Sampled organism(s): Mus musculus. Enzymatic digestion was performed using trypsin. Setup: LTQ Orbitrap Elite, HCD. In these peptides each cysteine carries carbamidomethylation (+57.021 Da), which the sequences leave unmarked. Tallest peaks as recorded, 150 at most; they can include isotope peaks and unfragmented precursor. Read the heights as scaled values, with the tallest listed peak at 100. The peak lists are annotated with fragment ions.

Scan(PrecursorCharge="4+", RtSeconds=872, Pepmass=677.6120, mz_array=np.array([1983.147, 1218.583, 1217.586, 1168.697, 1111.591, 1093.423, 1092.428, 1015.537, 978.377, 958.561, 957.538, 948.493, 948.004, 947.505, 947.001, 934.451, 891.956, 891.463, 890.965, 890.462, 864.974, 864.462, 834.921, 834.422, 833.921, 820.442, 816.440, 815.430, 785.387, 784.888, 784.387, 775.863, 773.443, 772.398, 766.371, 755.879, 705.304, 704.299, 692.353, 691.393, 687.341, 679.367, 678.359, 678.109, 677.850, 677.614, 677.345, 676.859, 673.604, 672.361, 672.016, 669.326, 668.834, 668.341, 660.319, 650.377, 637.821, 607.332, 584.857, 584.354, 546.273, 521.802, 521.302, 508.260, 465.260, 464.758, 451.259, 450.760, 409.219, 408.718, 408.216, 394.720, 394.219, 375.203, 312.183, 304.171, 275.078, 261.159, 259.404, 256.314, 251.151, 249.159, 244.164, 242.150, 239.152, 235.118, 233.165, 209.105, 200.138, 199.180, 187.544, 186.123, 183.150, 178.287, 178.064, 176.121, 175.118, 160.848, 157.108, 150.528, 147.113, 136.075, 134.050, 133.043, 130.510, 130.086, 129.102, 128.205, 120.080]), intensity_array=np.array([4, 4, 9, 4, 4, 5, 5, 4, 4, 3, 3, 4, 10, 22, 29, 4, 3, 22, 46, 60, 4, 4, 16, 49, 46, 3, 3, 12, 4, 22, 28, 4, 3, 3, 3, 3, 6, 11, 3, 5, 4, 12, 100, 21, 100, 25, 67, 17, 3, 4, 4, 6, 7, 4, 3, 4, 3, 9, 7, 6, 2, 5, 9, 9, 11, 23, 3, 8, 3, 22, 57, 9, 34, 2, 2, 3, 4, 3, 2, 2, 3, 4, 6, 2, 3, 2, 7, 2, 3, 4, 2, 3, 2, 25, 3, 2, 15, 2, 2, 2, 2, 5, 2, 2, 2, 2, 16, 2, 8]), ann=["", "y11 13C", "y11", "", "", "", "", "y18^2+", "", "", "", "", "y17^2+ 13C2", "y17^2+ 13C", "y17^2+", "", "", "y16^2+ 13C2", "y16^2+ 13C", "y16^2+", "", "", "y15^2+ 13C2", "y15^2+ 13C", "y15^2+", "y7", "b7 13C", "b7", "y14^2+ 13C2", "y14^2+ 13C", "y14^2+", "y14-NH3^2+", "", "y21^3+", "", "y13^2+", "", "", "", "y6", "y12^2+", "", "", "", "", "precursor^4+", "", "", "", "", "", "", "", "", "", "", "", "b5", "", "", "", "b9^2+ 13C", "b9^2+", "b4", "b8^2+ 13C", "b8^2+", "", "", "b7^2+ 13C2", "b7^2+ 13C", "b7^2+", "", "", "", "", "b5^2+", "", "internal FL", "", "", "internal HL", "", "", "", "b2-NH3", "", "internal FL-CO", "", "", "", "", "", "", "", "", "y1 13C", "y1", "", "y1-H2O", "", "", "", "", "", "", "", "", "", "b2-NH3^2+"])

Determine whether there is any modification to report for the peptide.
No, none to report.

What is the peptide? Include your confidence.
1) VRHDVAHLIVGHRPGENEGQAFLR: firm

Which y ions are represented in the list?
y1, y6, y7, y11, y12, y13, y14, y15, y16, y17, y18 and y21.